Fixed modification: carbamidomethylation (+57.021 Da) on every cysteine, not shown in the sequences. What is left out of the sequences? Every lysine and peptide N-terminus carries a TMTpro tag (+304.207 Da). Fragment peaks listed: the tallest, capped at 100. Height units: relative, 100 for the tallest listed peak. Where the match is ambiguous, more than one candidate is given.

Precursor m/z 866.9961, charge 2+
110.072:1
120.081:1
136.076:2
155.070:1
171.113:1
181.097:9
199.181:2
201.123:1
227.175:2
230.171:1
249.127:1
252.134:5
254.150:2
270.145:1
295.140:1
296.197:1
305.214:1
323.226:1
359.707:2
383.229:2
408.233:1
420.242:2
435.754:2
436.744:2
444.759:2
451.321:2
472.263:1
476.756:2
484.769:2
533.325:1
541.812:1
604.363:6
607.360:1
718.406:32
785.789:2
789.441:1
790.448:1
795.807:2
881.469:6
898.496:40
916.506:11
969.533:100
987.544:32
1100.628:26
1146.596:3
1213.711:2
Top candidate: DLANPTALLLSAVM (99%)
Mods: only the fixed ones | Molecular formula: C71[13C]7H134N16[15N]2O23S | Backbone bonds with an ion: 9 of 13 | Protein: Isocitrate dehydrogenase [NAD] subunit, mitochondrial (IDH3A, A0A9F3QTZ4) | Location: 300-313 | Organism: Python bivittatus | Measured neutral mass: 1731.978 Da | Order not shown by the fragments: P5-T6, L10-A12, V13-M14
Interpreted peaks: y2+ 249.127, b1+ 420.242, b2+ 533.325, b3+ 604.363, b4+ 718.406, b6+ 916.506, b7+ 987.544, b8+ 1100.628, b9+ 1213.711, b6-H2O+ 898.496, b7-H2O+ 969.533, internal-AV 171.113, internal-LL-CO 199.181, internal-LS 201.123, internal-LL 227.175, internal-PTA-H2O 252.134, internal-PTA 270.145, internal-PTAL 383.229, whole tag 305.214

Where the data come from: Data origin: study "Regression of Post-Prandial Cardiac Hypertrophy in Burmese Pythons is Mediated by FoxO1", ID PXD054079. Species: Python bivittatus. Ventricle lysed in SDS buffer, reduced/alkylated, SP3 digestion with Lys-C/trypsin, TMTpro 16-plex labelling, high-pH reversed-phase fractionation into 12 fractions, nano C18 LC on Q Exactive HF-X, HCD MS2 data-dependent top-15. The digesting enzyme was trypsin. Acquired on Q Exactive HF-X. Fragments with a clear isotope pattern were recalculated as singly charged ions.